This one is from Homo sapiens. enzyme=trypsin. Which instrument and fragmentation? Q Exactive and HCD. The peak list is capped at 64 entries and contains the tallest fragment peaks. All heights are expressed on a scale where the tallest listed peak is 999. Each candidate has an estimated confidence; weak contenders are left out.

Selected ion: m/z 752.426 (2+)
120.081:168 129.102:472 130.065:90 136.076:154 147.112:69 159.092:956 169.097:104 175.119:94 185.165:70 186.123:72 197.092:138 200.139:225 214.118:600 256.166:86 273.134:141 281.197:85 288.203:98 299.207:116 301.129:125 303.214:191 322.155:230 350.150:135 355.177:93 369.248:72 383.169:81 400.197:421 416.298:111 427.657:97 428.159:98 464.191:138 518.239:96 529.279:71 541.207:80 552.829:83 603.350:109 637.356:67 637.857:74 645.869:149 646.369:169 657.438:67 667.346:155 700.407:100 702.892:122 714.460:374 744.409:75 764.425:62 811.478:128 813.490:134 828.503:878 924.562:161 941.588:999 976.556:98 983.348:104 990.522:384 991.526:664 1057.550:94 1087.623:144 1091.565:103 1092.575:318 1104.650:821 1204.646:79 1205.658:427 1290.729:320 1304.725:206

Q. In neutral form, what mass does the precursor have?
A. 1502.837 Da, the result of (m/z minus 1.00728) times 2.

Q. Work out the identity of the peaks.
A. 147.112 (y1), 303.214 (y2), 416.298 (y3), 657.438 (y5), 714.460 (y6), 828.503 (y7), 941.588 (y8), 1104.650 (y9), 552.829 (y9^2+), 1290.729 (y10), 645.869 (y10^2+), 702.892 (y11^2+), 214.118 (b2), 400.197 (b3), 129.102 (y1-H2O), 811.478 (y7-NH3), 924.562 (y8-NH3), 1087.623 (y9-NH3), 637.356 (y10-NH3^2+), 197.092 (b2-NH3), 383.169 (b3-NH3), 186.123 (a2), 273.134 (int NW-CO), 301.129 (int NW), 322.155 (int WY-CO), 350.150 (int WY), 464.191 (int NWY), 136.076 (imm. Y), 159.092 (imm. W), 637.857 (y10-NH3^2+ iso1), 646.369 (y10^2+ iso1)

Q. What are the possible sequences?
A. VNWYLNGQLIRK, 99%

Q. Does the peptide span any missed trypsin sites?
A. n = 1; after R11.

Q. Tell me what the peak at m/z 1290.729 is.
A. m/z: 1290.729 | Ion: y10 | Description: the last 10 residues (WYLNGQLIRK), charge 1+

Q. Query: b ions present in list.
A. b2 and b3.

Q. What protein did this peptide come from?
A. Titin (TTN, Q8WZ42), residues 1872 to 1883.